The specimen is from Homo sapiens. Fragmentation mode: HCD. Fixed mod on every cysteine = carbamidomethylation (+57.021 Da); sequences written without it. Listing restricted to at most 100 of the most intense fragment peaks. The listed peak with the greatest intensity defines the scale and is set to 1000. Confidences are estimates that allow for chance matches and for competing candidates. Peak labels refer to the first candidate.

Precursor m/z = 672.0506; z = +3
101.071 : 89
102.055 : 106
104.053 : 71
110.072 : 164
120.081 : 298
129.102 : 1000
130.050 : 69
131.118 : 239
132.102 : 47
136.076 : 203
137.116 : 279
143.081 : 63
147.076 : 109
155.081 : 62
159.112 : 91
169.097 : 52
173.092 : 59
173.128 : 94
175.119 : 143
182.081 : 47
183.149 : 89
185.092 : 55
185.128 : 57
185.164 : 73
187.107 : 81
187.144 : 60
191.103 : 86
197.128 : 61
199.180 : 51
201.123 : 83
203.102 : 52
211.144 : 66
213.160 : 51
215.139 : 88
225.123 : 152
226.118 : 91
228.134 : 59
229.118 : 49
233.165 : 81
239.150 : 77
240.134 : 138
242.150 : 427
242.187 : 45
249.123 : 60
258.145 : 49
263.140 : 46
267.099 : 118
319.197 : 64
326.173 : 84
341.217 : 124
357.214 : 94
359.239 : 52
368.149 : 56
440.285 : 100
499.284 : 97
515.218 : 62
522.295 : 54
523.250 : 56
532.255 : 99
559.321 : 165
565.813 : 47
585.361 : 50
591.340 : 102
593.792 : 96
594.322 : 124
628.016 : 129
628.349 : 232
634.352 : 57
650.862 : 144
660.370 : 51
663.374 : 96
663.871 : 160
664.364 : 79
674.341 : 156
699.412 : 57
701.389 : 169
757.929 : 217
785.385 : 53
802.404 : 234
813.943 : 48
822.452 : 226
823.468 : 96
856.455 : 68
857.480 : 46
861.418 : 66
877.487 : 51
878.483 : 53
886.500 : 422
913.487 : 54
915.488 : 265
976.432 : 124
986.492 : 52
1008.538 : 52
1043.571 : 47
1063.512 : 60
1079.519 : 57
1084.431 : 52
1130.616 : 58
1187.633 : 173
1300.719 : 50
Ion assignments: 101.071 [immonium Q] | 102.055 [immonium E] | 175.119 [y1] | 225.123 [b2-NH3] | 240.134 [int IGS-H2O] | 242.150 [b2] | 258.145 [int IGS] | 357.214 [b6++] | 359.239 [y3] | 499.284 [b4] | 522.295 [y9++] | 559.321 [y5] | 565.813 [y10++] | 594.322 [y11++] | 650.862 [y12++] | 674.341 [y6] | 701.389 [y13++] | 757.929 [y14++] | 785.385 [y7-NH3] | 802.404 [y7] | 813.943 [y15-NH3++] | 822.452 [y15++] | 877.487 [y16-H2O++] | 886.500 [y16++] | 915.488 [y8] | 1043.571 [y9] | 1130.616 [y10] | 1187.633 [y11] | 1300.719 [y12]
Candidate: IQKELTIGSKLQDAEIAR picked at isotope +1
Probability: 0.90
Alternatives: n/a
Mods: none | Elemental formula: C87H153N25O29 | Monoisotopic mass: 2012.1266 Da | Intensity explained: 36% | Bonds covered: 14 of 17 | Protein's organism: Homo sapiens | Order not fixed by the main ion series: I1-Q2, A14-E15, I16-A17